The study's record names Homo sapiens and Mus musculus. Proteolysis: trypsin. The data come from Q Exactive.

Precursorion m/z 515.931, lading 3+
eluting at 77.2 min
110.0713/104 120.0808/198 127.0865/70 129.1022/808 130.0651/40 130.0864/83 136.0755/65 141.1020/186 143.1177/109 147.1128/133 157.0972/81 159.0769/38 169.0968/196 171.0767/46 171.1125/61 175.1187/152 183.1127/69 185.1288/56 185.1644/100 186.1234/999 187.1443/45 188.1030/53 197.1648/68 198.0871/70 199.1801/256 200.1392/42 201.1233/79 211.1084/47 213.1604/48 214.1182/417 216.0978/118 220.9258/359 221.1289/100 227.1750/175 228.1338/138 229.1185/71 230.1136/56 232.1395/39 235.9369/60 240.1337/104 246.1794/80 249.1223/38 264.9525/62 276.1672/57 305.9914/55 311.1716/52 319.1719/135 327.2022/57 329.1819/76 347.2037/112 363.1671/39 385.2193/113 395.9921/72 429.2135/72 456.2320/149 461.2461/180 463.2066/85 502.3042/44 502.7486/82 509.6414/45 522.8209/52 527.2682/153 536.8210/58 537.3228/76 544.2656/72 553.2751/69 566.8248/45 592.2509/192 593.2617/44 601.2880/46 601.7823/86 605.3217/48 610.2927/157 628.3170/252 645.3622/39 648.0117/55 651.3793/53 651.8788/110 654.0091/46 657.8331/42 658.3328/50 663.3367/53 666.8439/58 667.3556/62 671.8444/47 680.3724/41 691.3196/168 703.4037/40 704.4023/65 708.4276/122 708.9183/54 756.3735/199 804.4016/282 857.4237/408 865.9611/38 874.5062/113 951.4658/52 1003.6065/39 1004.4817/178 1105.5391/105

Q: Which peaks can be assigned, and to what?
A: y1 175.1187; y2 232.1395; y3 319.1719; y4 456.2320; y5 527.2682; y6 628.3170; y7 756.3735; y8 857.4237; y8^2 429.2135; y9 1004.4817; y9^2 502.7486; y10 1105.5391; y10^2 553.2751; y11^2 610.2927; y12^2 666.8439; b2 214.1182; b3 327.2022; b12^2 657.8331; y10-H2O^2 544.2656; y11-H2O^2 601.2880; y11-NH3^2 601.7823; a2 186.1234; int. INT-H2O 311.1716; int. INT 329.1819; int. NTF 363.1671; immonium H 110.0713; immonium F 120.0808; b12^2 M+1 658.3328

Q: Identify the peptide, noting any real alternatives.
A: NVINTFTQTAHSGR [very strong]

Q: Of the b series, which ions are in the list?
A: b2, b3 and b12.

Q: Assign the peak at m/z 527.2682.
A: m/z 527.2682 is identified as y5, representing the last 5 residues (AHSGR), charge 1+.

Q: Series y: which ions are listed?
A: y1, y2, y3, y4, y5, y6, y7, y8, y9, y10, y11 and y12.

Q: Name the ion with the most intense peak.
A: At m/z 186.1234 the ion is a2, which denotes the first 2 residues (NV), charge 1+, minus CO.